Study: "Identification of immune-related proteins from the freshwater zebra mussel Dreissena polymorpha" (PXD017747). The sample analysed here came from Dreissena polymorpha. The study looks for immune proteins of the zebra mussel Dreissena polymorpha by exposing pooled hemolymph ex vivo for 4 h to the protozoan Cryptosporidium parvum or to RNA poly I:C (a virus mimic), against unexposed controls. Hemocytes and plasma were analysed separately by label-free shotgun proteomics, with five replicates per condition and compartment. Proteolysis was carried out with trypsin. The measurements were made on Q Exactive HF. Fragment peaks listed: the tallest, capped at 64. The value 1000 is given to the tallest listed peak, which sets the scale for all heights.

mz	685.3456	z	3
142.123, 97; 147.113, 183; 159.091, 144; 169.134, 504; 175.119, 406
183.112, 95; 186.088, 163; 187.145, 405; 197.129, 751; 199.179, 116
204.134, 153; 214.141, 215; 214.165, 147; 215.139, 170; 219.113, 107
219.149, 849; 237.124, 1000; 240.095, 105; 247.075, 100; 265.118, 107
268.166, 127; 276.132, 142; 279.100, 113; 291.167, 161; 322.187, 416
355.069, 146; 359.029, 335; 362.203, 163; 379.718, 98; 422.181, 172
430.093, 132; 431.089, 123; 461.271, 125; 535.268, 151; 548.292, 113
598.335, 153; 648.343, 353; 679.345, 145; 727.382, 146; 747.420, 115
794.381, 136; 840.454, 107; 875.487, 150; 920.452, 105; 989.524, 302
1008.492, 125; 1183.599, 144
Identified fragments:
| m/z | ion |
|---|---|
| 175.119 | y1 |
| 187.145 | a2 |
| 197.129 | b2-H2O |
| 215.139 | b2 |
| 268.166 | b3-H2O |
| 422.181 | y3 |
| 535.268 | y4 |
| 648.343 | y5 |
| 679.345 | prec-H2O^3+ |
| 747.420 | y6 |
| 875.487 | y7 |
| 920.452 | y15^2+ |
| 989.524 | y8 |
| 1183.599 | y10 |
Candidates, best first:
1. LTAFQFYGHNQVLISC(+57.02)R (confidence 0.99)
Calculated monoisotopic mass: 2053.0204 Da
Error: -2.6 ppm
From protein: ZP domain-containing protein (DPMN_046899, A0A9D4I2N2)
Residues: 222-238
Species: Dreissena polymorpha
Observed mass: 2053.015 Da
Order not shown by the fragments: L1-T2, A3-Y7, G8-H9, S15-C16